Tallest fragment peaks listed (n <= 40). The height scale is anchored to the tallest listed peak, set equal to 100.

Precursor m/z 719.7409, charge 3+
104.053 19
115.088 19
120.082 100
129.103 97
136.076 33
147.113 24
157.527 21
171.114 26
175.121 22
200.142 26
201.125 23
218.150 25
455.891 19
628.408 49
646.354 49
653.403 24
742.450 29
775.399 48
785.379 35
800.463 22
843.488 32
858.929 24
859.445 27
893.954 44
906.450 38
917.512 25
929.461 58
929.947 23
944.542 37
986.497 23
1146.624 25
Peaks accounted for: 120.082 = imm. F | 129.103 = y_1-H2O | 628.408 = y_6 | 944.542 = y_9 | 843.488 = y_8 | 742.450 = y_7 | 200.142 = a_2 | 218.150 = y_2 | 653.403 = b_7 | 147.113 = y_1 | 201.125 = y_2-NH3 | 800.463 = b_8
Candidates: {"QVIAALGFLDGQTTNPSLLAK": "probable"}
Formula: C97H161N25O30
Precursor mass error: +7.8 ppm
Share of listed intensity explained: 46%
Bond coverage: 8 of 20
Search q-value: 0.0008
Protein match: Transaldolase (C3Y92_19340, A0A4P6HR27)
Protein positions: 22-42
Residues the ladder does not order: Q1-G7, L9-Q12, P16-L19

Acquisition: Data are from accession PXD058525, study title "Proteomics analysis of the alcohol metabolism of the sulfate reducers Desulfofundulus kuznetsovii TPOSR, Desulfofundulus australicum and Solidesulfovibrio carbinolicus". Label-free proteomics of sulfate-reducing bacteria grown on different alcohols as electron donors, with lactate as a non-alcohol control, to identify the alcohol dehydrogenases and aldehyde oxidoreductases used. Desulfofundulus kuznetsovii TPOSR was grown on methanol, ethanol, propanediols, butanol, pentanol and heptanol, with and without cobalt and vitamin B12. Desulfofundulus australicum and Solidesulfovibrio carbinolicus were grown on methanol, ethanol and lactate, in biological triplicates. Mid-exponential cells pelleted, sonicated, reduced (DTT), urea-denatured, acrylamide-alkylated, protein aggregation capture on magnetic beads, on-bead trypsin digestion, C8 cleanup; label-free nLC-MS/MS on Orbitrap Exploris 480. Experimental condition: material: cells; genotype: wild type; treatment: electron donor: methanol; dose: 20 mM; medium: sulfate basal medium with cobalt and vitamin B12; time: mid-exponential phase. The proteins underwent trypsin digestion. Instrument: Orbitrap Exploris 480, HCD.